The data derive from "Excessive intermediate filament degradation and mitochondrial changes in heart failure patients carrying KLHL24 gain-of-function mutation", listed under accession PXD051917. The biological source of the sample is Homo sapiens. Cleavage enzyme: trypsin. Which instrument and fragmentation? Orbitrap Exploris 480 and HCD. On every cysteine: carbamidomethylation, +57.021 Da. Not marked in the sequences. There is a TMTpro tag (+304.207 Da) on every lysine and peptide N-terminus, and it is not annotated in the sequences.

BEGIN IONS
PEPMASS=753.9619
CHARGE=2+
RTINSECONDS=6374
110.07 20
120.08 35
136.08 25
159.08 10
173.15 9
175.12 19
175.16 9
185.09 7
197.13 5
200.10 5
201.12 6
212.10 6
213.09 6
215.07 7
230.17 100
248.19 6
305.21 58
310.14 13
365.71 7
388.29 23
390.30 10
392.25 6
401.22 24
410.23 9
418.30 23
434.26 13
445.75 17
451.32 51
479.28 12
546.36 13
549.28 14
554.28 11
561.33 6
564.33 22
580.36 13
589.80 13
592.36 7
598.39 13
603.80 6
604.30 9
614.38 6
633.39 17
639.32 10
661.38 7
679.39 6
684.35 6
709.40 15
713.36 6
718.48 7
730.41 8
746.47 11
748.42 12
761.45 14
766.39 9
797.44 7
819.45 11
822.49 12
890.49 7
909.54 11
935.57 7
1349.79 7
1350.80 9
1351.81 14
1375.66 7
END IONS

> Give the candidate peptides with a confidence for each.
1. LQSLYFK (99%)

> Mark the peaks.
ion	m/z
imm. F	120.08
imm. Y	136.08
tag ion	305.21
a1	390.30
b1	418.30
y1	451.32
b2	546.36
y2	598.39
b3	633.39
a4	718.48
b4	746.47
y3	761.45
b5	909.54

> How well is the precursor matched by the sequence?
The deviation from the calculated m/z of 753.9624 is -0.7 ppm.